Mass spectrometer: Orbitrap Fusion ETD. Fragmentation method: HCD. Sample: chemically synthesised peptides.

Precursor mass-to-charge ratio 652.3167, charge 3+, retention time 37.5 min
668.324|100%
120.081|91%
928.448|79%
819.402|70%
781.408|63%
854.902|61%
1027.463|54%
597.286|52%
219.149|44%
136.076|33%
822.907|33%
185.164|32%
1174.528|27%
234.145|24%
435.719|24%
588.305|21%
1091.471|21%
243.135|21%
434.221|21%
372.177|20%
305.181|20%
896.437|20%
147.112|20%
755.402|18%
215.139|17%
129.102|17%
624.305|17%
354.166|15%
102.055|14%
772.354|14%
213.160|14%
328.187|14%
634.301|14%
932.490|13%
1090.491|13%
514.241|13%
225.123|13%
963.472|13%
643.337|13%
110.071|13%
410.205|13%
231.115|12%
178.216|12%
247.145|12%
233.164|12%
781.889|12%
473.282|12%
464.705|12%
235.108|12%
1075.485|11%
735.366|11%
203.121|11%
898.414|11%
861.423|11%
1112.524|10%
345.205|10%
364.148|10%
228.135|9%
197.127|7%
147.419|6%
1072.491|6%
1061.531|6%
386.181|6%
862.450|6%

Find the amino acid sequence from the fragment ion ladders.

Precursor: m/z 652.3167; charge: 3+; neutral mass: 1953.928 Da.

y series read C-terminus first; origin at water plus a proton (19.018):
y1 147.112: +128.094 = K
y2 234.145: +87.033 = S
y3 305.181: +71.036 = A
y4 434.221: +129.040 = E
y5 597.286: +163.065 = Y
y6 668.324: +71.038 = A
y7 781.408: +113.084 = L/I
Taking the last y ion from MH+ leaves 1173.53 = a gap that this step does not resolve

Starting from a proton (1.007), the b series reads from the N-terminus:
b2 247.145: +246.138 = a gap consistent with F + V
b? 735.366: +488.221 = a gap that this step does not resolve
b? 898.414: +163.048 = Y
b? 1027.463: +129.049 = E
b? 1174.528: +147.065 = F

The steps fix <gap 246.138><gap 488.221>YEFLAYEASK, where a mass stands for residues that they leave open. I and L are not distinguished.

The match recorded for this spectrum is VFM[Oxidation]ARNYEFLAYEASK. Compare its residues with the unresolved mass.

246.138 Da is VF, whose residues add up to 246.137.
488.221 Da is M[Oxidation]ARN, whose residues add up to 488.217.
Peptide mass: 1953.929 Da (calculated).

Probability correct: 0.99
Assignments: [(102.055, "Imm-E"), (120.081, "Imm-F"), (129.102, "y1-H2O"), (136.076, "Imm-Y"), (147.112, "y1"), (219.149, "a2"), (234.145, "y2"), (235.108, "int. AY"), (247.145, "b2"), (305.181, "y3"), (364.148, "int. AYE"), (434.221, "y4"), (514.241, "b8 2+"), (597.286, "y5"), (668.324, "y6"), (735.366, "b6"), (781.408, "y7"), (822.907, "y14-CH4SO 2+"), (854.902, "y14 2+"), (898.414, "b7"), (963.472, "b8-CH4SO"), (1027.463, "b8"), (1174.528, "b9")]